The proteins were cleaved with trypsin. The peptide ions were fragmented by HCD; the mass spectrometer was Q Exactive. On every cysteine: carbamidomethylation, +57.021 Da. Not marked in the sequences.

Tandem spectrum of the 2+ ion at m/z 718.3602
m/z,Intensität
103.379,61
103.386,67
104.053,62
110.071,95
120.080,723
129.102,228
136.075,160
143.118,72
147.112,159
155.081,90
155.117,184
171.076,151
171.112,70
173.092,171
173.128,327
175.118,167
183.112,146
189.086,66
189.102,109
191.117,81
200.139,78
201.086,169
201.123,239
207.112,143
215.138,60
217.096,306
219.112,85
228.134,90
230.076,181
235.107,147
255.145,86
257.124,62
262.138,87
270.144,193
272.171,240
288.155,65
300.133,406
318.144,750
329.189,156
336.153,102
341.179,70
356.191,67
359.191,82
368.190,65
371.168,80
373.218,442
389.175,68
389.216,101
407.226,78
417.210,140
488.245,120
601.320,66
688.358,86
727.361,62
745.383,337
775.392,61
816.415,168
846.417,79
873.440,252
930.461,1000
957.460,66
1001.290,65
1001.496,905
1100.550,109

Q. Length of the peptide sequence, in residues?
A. 15 amino acid residues.

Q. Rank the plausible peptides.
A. FSTVAGGAGSIDTPR
Chance of being right: 0.99
Other contenders: none in contention

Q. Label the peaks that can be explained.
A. 120.080 (F immonium), 143.118 (int VA-CO), 171.076 (int ST-H2O), 171.112 (int VA), 173.128 (int TV-CO), 175.118 (y1), 183.112 (int TV-H2O), 189.086 (int ST), 201.123 (int TV), 207.112 (a2), 217.096 (b2-H2O), 228.134 (int VAG), 235.107 (b2), 255.145 (y2-NH3), 257.124 (int AGGA), 270.144 (int STV-H2O), 272.171 (y2), 288.155 (int STV), 318.144 (b3-H2O), 336.153 (b3), 356.191 (y3-NH3), 359.191 (int STVA), 373.218 (y3), 417.210 (b4-H2O), 488.245 (y4), 601.320 (y5), 688.358 (y6), 727.361 (y7-H2O), 745.383 (y7), 816.415 (y8), 873.440 (y9), 930.461 (y10), 1001.496 (y11), 1100.550 (y12)